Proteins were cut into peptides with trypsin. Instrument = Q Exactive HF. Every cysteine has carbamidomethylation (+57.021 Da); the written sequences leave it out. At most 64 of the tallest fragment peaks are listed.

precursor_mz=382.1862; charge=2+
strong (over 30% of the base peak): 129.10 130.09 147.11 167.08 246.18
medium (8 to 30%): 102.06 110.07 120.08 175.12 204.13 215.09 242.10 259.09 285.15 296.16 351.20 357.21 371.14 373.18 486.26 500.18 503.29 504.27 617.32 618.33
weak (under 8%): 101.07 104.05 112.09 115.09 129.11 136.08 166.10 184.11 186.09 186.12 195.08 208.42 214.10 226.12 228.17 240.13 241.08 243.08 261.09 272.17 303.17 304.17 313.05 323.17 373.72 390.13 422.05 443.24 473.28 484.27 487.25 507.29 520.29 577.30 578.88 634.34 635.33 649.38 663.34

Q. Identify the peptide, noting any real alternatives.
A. {"MEEAVGK": "probable"}

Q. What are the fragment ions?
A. 102.06 [E immonium], 104.05 [M immonium], 129.10 [y1-18], 130.09 [y1-17], 147.11 [y1], 186.12 [y2-18], 204.13 [y2], 243.08 [b2-18], 261.09 [b2], 357.21 [y4-17], 373.18 [precursor-18^2+], 390.13 [b3], 486.26 [y5-17]

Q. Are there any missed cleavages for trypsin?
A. Missed sites: 0.

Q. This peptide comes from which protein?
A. Protein ARK2N (ARK2N, Q96B23), residues 3 to 9.

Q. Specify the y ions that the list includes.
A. y1 and y2.